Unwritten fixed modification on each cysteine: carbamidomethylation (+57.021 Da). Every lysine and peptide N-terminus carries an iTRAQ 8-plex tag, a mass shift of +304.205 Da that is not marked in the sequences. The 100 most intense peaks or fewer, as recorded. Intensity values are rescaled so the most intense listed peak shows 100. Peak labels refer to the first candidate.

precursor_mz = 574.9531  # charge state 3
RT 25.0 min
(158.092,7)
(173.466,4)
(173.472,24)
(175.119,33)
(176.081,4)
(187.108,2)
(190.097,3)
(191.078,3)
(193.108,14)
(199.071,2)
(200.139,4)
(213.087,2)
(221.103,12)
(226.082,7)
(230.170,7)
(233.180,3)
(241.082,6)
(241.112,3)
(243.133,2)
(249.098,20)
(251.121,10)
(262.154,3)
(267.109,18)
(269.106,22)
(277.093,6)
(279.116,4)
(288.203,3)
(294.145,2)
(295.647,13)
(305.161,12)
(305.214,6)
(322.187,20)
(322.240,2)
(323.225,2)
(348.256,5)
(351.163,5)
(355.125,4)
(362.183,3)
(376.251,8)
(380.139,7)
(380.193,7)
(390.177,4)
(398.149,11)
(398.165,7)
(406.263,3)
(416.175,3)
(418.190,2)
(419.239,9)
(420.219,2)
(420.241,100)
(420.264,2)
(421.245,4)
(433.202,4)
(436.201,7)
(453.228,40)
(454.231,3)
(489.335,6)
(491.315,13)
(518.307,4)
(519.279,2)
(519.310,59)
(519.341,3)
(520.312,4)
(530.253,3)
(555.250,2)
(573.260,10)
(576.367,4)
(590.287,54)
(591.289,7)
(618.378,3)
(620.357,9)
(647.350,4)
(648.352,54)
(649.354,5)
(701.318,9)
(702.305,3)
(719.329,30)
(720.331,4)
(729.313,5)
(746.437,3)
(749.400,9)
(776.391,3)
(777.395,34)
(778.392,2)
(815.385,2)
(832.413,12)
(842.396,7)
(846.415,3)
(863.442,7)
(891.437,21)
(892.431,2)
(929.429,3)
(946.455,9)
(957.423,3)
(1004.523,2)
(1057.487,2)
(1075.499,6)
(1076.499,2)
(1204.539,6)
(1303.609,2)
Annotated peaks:
y1 175.119
y2 322.187
y3 453.228
y4 590.287
y4++ 295.647
y5 719.329
y6 832.413
y7 946.455
y8 1075.499
y9 1204.539
y10 1303.609
b1 420.241
b2 519.310
b3 648.352
b4 777.395
b5 891.437
b6 1004.523
y1-NH3 158.092
y2-NH3 305.161
y3-NH3 436.201
y4-NH3 573.260
y5-NH3 702.305
y5-H2O++ 351.163
y6-NH3 815.385
y7-NH3 929.429
y8-H2O 1057.487
a2 491.315
a3 620.357
a4 749.400
a5 863.442
int(HM-CO) 241.112
int(LE) 243.133
int(EH-H2O) 249.098
int(MF-CO) 251.121
int(EH) 267.109
int(HM) 269.106
int(MF) 279.116
int(LEH-H2O) 362.183
int(EHM-H2O) 380.139
int(LEH) 380.193
int(EHM) 398.149
int(HMF) 416.175
intact tag 305.214
b1 M+1 421.245
y3 M+1 454.231
b2 M+1 520.312
y4 M+1 591.289
b3 M+1 649.354
y5 M+1 720.331
b4 M+1 778.392
b5 M+1 892.431
y8 M+1 1076.499
Rank 1: DVEENLEHMFR
Estimated confidence: 0.99
Formula: C67[13C]7H115N20[15N]O24S | Calculated monoisotopic mass: 1721.8350 Da | Precursor error: +1.4 ppm | Explained intensity: 76% | Backbone bonds with an ion: 10 of 10 | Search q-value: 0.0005 | Protein match: Cytoplasmic 60S subunit biogenesis factor REI1 (REI1, P38344) | Position in protein: 175-185 | Observed mass: 1721.837 Da | Order not shown by the fragments: none

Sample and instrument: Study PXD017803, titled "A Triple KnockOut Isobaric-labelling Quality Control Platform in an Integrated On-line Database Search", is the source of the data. The sample is from Saccharomyces cerevisiae. The protease used was trypsin. The experiment used HCD for fragmentation.